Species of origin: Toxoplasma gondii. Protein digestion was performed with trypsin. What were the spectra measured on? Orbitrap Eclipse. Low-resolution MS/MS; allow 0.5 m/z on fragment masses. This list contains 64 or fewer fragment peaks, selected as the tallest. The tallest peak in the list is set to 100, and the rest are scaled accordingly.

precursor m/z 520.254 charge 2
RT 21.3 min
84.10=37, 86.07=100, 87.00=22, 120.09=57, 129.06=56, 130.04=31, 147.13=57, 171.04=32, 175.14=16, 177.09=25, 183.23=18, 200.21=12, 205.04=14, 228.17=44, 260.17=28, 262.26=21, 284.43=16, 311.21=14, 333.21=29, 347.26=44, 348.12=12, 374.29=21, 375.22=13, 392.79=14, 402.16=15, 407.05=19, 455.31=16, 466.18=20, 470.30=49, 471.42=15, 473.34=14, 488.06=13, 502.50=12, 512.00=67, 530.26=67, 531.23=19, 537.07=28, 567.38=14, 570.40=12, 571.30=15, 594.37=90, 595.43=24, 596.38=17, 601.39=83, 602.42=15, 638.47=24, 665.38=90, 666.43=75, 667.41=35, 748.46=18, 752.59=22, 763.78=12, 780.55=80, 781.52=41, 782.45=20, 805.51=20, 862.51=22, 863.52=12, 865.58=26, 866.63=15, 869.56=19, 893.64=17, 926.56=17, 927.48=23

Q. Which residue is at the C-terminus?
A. That is arginine (R).

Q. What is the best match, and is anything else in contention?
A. {"LGGFAGASM(+15.99)GR": 0.99}

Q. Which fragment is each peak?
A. 175.14 (y1), 466.18 (y4), 594.37 (y6), 665.38 (y7), 333.21 (y7²⁺), 869.56 (y9), 926.56 (y10), 171.04 (b2), 228.17 (b3), 865.58 (b10), 200.21 (a3), 347.26 (a4), 120.09 (imm(F)), 595.43 (y6 isotope), 866.63 (b10 isotope)

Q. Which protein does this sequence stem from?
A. Uncharacterized protein (TGME49_289540, S8EZZ7), residues 899 to 909.